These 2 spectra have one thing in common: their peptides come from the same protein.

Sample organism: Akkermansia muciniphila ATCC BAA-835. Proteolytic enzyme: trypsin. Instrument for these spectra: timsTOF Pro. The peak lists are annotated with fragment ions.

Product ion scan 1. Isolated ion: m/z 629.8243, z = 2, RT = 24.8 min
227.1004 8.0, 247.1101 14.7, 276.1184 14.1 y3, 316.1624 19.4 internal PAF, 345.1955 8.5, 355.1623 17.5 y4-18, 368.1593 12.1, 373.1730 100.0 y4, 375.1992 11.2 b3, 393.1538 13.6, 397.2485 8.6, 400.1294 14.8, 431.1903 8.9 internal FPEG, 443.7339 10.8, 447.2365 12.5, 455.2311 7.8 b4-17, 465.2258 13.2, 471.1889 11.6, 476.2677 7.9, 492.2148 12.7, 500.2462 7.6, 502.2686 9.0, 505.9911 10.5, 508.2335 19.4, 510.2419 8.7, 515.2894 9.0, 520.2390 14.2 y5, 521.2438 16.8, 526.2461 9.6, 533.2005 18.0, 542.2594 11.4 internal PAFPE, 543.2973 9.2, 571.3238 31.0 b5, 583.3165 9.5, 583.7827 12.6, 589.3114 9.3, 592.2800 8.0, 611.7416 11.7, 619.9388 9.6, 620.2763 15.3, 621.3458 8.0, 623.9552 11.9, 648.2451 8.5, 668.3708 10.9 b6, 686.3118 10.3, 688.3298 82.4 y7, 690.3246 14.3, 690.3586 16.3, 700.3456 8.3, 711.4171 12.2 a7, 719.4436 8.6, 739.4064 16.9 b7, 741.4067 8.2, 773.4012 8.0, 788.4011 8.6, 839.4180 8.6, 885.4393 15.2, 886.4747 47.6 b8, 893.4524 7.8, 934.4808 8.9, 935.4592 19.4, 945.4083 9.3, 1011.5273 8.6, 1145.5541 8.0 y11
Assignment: INFPVPAFPEGA (prob. 99%)

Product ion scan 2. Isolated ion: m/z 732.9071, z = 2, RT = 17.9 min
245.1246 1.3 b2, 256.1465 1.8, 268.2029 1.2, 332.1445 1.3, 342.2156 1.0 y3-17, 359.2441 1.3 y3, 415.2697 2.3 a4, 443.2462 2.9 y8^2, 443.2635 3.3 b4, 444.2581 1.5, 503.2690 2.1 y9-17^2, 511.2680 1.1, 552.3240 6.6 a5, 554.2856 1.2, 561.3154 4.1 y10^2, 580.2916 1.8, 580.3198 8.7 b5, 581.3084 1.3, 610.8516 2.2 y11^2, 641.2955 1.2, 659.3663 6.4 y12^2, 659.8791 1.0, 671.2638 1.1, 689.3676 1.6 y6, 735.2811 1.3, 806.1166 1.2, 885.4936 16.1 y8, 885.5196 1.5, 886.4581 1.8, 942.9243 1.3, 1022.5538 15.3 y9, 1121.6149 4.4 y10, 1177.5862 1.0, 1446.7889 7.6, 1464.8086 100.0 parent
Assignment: FPVVHPVC[Carbamidomethyl]AVALR (prob. 99%)

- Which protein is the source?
  Uncharacterized protein (Amuc_0362, B2UMZ5).

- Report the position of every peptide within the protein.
  FPVVHPVCAVALR (33-45), INFPVPAFPEGA (79-90).

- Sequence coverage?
  Out of 140 residues, 25; that is 18%.